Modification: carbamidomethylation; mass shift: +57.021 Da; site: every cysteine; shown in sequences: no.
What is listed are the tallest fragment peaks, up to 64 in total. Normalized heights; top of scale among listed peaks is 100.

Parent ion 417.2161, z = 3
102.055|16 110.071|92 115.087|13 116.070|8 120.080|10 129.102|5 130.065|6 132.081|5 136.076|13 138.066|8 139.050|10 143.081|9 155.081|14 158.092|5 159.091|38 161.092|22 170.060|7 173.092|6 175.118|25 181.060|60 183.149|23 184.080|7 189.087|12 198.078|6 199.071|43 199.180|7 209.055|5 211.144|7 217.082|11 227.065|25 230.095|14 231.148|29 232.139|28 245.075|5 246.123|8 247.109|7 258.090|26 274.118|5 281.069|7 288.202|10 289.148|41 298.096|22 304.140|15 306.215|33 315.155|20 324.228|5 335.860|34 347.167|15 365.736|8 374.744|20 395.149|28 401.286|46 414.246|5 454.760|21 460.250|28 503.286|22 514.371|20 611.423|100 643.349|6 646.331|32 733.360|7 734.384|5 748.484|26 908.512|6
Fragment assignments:
ion	m/z
y1	175.12
y2	288.20
y3	401.29
y4	514.37
y5	611.42
y5^2	306.22
y6	748.48
y6^2	374.74
y7	908.51
y7^2	454.76
y8^2	503.29
y8^3	335.86
b2	245.08
y1-NH3	158.09
b2-H2O	227.07
a1	102.06
a2	217.08
int PIL	324.23
int PCH	395.15
immonium H	110.07
Peptide: EDPCHPILIR [0.99]
PTMs: only the fixed ones; Mass error: -1.6 ppm; Intensity explained: 45%; Protein: L-ascorbate peroxidase (LOC112285230, A9U1S4); Protein's organism: Physcomitrium patens; Residues the ladder does not order: E1-D2
Likely co-fragmented peptide: TSWLDGR [z=2] - b2 189.09, y2 232.14, y3 347.17, y4 460.25, y5 646.33, y6 733.36

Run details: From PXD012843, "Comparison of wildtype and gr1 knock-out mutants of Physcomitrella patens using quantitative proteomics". The sample comes from Physcomitrium patens. Digestion was done with trypsin. How were the spectra acquired? On Q Exactive, using HCD.